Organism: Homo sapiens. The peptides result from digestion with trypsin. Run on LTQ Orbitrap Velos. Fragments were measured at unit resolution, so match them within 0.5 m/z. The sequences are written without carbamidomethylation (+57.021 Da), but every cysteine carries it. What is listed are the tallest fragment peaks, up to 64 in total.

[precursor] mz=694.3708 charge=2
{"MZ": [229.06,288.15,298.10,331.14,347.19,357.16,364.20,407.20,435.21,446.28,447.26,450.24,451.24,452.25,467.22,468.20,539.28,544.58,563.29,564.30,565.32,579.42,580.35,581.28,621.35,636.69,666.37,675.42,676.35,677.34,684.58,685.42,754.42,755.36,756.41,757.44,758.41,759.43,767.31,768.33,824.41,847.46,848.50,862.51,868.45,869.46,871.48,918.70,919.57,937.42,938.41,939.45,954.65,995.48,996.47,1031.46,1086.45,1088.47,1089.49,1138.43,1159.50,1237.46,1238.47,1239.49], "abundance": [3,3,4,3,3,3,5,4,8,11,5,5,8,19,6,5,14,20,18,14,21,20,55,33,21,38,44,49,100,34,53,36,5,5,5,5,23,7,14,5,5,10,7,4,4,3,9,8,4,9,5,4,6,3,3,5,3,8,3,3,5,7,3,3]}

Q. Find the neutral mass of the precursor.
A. 1386.727 Da. Working: subtract the proton mass 1.00728 from the m/z, then multiply by 2.

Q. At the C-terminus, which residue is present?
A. That is lysine (K).

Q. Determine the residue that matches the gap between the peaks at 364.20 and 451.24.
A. They sit 87.04 apart, and that matches serine (S) (residue mass 87.03).

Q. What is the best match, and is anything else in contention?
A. DLAGCIHGLSNVK(+4.03)
Posterior probability: 99%

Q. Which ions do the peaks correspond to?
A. 364.20: y3 +NVK(+4.03) | 451.24: y4 +S | 564.30: y5 +L | 621.35: y6 +G | 758.41: y7 +H | 871.48: y8 +I | 1031.46: y9 +C | 1088.47: y10 +G | 1159.50: y11 +A | 580.35: y11++ | 636.69: y12++ +L | 229.06: b2 +DL | 357.16: b4 +AG | 767.31: b7 +CIH | 824.41: b8 +G | 937.42: b9 +L | 1138.43: b11 +SN | 1237.46: b12 +V | 347.19: y3-NH3 | 996.47: a10 | 759.43: y7 isotope | 768.33: b7 isotope | 938.41: b9 isotope | 1089.49: y10 isotope | 1238.47: b12 isotope